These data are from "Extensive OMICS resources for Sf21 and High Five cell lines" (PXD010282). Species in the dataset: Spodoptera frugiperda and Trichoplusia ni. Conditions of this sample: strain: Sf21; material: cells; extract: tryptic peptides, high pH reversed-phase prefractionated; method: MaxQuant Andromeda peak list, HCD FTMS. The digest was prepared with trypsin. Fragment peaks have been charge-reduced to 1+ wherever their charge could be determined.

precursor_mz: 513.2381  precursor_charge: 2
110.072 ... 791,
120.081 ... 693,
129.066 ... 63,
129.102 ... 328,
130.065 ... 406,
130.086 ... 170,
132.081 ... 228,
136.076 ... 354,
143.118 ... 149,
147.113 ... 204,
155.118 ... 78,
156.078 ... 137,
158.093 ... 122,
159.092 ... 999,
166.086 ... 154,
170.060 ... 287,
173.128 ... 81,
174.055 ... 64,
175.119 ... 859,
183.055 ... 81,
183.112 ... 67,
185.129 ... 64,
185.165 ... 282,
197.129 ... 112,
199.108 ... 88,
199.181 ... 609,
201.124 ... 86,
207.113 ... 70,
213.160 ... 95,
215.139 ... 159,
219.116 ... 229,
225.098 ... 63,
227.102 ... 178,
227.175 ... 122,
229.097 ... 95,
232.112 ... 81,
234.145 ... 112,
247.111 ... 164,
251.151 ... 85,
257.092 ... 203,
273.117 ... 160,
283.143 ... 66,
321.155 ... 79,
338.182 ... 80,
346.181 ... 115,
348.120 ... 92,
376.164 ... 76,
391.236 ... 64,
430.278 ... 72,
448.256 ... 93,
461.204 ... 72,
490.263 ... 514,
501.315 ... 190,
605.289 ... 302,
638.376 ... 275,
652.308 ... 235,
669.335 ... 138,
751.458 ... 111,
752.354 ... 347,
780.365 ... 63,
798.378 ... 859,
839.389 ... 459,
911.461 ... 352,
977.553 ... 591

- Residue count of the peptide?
  Residues: 8.

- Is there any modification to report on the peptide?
  Modifications to report: none.

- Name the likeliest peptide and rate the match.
  WSFDSIDR
Certainty: very strong

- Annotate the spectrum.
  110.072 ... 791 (?),
120.081 ... 693 (F immonium),
129.066 ... 63 (?),
129.102 ... 328 (?),
130.065 ... 406 (?),
130.086 ... 170 (?),
132.081 ... 228 (?),
136.076 ... 354 (?),
143.118 ... 149 (?),
147.113 ... 204 (?),
155.118 ... 78 (?),
156.078 ... 137 (?),
158.093 ... 122 (y1-NH3),
159.092 ... 999 (W immonium),
166.086 ... 154 (?),
170.060 ... 287 (?),
173.128 ... 81 (?),
174.055 ... 64 (?),
175.119 ... 859 (y1),
183.055 ... 81 (?),
183.112 ... 67 (?),
185.129 ... 64 (?),
185.165 ... 282 (?),
197.129 ... 112 (?),
199.108 ... 88 (?),
199.181 ... 609 (?),
201.124 ... 86 (?),
207.113 ... 70 (?),
213.160 ... 95 (?),
215.139 ... 159 (?),
219.116 ... 229 (?),
225.098 ... 63 (?),
227.102 ... 178 (?),
227.175 ... 122 (?),
229.097 ... 95 (?),
232.112 ... 81 (?),
234.145 ... 112 (?),
247.111 ... 164 (?),
251.151 ... 85 (?),
257.092 ... 203 (?),
273.117 ... 160 (y2-NH3),
283.143 ... 66 (?),
321.155 ... 79 (?),
338.182 ... 80 (?),
346.181 ... 115 (?),
348.120 ... 92 (?),
376.164 ... 76 (?),
391.236 ... 64 (?),
430.278 ... 72 (?),
448.256 ... 93 (?),
461.204 ... 72 (?),
490.263 ... 514 (y4),
501.315 ... 190 (?),
605.289 ... 302 (y5),
638.376 ... 275 (?),
652.308 ... 235 (?),
669.335 ... 138 (?),
751.458 ... 111 (?),
752.354 ... 347 (y6),
780.365 ... 63 (?),
798.378 ... 859 (?),
839.389 ... 459 (y7),
911.461 ... 352 (?),
977.553 ... 591 (?)

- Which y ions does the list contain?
  y1, y4, y5, y6 and y7.